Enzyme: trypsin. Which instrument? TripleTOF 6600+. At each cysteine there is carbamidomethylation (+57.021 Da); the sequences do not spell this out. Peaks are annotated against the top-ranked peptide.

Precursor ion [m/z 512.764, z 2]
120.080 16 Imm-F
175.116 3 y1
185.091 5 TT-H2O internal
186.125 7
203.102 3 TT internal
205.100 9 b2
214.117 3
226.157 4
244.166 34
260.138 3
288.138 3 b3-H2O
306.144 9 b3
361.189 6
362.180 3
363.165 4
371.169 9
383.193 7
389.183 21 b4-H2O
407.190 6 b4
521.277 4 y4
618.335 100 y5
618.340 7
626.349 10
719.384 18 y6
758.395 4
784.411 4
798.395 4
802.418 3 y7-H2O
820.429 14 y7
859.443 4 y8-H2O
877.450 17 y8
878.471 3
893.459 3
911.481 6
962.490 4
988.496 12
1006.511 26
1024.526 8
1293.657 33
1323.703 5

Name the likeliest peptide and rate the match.
FGTTPAQFR [almost certain, 99%]
Probable second peptide in the scan: NVFHDGKLPAVDPK (3+, m/z 512.94): b2 at 214.117, y2 at 244.166, b3 at 361.189, y6 at 626.349, b12 at 1293.657, y12 at 1323.703